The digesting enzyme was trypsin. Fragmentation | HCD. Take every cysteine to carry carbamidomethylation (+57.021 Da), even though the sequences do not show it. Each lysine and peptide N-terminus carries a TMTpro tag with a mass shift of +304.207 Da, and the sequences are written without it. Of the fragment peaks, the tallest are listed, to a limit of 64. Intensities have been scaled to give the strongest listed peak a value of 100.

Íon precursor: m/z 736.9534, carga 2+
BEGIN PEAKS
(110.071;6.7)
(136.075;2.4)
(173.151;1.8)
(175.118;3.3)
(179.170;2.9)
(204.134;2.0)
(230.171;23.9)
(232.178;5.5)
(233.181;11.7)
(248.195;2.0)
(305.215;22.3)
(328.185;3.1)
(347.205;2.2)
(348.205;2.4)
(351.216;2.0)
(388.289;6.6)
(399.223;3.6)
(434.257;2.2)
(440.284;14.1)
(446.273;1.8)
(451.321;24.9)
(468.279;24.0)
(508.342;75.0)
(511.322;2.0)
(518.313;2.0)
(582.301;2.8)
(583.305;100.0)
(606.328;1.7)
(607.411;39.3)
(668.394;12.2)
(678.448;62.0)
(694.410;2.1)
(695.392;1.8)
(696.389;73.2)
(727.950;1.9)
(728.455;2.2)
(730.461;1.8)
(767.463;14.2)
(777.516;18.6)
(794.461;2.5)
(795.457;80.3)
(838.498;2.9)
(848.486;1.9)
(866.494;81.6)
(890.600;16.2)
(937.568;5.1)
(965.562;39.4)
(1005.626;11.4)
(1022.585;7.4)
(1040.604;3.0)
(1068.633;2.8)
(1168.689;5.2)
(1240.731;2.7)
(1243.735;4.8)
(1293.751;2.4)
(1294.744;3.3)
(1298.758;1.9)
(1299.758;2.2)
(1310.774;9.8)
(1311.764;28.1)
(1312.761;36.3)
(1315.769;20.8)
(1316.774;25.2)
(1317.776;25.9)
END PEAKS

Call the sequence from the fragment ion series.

Taking the precursor at m/z 736.9534 with its charge of 2+, we get a neutral mass of 1471.892 Da.

With water plus a proton (19.018) as the starting point, the y ladder from the C-terminus reads:
y1 451.321: +432.303 = K(+304.21)
y2 508.342: +57.021 = G
y3 607.411: +99.069 = V
y4 678.448: +71.037 = A
y5 777.516: +99.068 = V
y6 890.600: +113.084 = L/I
y7 1005.626: +115.026 = D
Going from the last y ion to the whole peptide (MH+): 467.27 = Y with the terminal +304.21

The b series is read from the N-terminus and starts from a proton (1.007):
b1 468.279: +467.272 = Y with the terminal +304.21
b2 583.305: +115.026 = D
b3 696.389: +113.084 = L/I
b4 795.457: +99.068 = V
b5 866.494: +71.037 = A
b6 965.562: +99.068 = V
b7 1022.585: +57.023 = G
How far from the last b ion to MH+ minus water? 432.30 = K(+304.21)

The peptide YDLVAVGK is the match, with a theoretical mass of 1471.890 Da. The steps do not tell L from I, so the letters chosen there are not shown by the ladders.

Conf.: 0.99
Marked peaks: y1 = 451.321; y2 = 508.342; y3 = 607.411; y4 = 678.448; y5 = 777.516; y6 = 890.600; y7 = 1005.626; b1 = 468.279; b2 = 583.305; b3 = 696.389; b4 = 795.457; b5 = 866.494; b6 = 965.562; b7 = 1022.585; b5-H2O = 848.486; a1 = 440.284; a3 = 668.394; a4 = 767.463; a5 = 838.498; a6 = 937.568; parent-H2O 2+ = 727.950; internal-DLV = 328.185; internal-DLVA = 399.223; Imm-Y = 136.075; tag ion = 305.215; parent-H2O 2+ isotope = 728.455